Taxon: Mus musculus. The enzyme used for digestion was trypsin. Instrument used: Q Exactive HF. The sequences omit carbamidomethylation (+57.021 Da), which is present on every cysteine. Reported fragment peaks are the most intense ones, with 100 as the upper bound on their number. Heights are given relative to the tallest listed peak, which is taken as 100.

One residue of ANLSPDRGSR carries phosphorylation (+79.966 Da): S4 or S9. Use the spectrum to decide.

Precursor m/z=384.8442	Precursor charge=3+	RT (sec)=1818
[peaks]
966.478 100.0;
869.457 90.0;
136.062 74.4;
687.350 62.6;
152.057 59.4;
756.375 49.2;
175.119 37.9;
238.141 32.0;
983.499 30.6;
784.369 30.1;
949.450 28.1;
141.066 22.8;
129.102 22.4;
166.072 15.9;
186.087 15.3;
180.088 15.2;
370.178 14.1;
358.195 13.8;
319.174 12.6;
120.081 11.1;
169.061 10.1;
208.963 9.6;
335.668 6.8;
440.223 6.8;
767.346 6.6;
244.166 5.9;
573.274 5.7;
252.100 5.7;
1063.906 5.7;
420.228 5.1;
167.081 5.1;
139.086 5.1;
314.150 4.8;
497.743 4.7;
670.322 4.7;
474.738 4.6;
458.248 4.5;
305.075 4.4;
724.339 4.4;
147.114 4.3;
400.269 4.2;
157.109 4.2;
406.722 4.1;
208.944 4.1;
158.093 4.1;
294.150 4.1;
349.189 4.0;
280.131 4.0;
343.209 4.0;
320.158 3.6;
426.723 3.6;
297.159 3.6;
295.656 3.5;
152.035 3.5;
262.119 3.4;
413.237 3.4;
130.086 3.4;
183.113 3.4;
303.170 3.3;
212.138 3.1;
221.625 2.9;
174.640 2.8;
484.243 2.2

y4++ at 238.141, y3 at 319.174 and y6 at 687.350 can be matched with the modification on S4, but not with it on S9. Site: S4. Peptide: ANLS[Phospho]PDRGSR.

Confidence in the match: confident, 99%
Peak labels:
869.46,y8-H3PO4
687.35,y6
756.38,y7-H3PO4
175.12,y1
238.14,y4++
983.50,y9-H3PO4
186.09,b2
319.17,y3
169.06,b2-NH3
335.67,y6-NH3++
573.27,y5-NH3
670.32,y6-NH3
458.25,y4-NH3
157.11,y1-H2O
158.09,a2
295.66,y5++